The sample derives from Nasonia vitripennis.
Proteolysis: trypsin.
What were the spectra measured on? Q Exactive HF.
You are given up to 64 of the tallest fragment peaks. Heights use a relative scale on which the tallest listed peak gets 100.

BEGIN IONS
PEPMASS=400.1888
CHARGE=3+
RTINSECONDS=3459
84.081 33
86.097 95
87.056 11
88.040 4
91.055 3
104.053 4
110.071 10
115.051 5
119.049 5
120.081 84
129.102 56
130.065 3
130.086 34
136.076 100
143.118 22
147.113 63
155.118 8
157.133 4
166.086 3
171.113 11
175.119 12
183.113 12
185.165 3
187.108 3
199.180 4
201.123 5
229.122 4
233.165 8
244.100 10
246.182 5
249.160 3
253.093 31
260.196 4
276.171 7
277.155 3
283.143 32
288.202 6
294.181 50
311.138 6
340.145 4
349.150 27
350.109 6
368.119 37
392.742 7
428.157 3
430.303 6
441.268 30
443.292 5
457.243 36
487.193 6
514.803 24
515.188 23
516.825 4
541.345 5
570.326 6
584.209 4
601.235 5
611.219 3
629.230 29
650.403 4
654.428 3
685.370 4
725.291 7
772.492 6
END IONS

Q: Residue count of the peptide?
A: It contains 9 residues.

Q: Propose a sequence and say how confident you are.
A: DHDFNIYFK, probability 99%

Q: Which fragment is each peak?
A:
| m/z | ion |
|---|---|
| 84.081 | immonium K-NH3 |
| 86.097 | immonium L/I |
| 87.056 | immonium N |
| 88.040 | a1 |
| 110.071 | immonium H |
| 120.081 | immonium F |
| 129.102 | y1-H2O |
| 130.086 | y1-NH3 |
| 136.076 | immonium Y |
| 147.113 | y1 |
| 253.093 | b2 |
| 276.171 | y2-H2O |
| 277.155 | y2-NH3 |
| 283.143 | int YF-CO |
| 294.181 | y2 |
| 311.138 | int YF |
| 350.109 | b3-H2O |
| 368.119 | b3 |
| 457.243 | y3 |
| 487.193 | a4 |
| 515.188 | b4 |
| 570.326 | y4 |
| 601.235 | a5 |
| 611.219 | b5-H2O |
| 629.230 | b5 |
| 725.291 | b6-NH3 |

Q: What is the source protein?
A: Sarcosine dehydrogenase (A0A7M7H5V6), residues 333 to 341.

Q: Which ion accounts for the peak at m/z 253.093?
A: The signal at m/z 253.093 is annotated b2: the first 2 residues (DH), charge 1+.

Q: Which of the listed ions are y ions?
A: y1, y2, y3 and y4.

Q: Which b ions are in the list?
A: b2, b3, b4 and b5.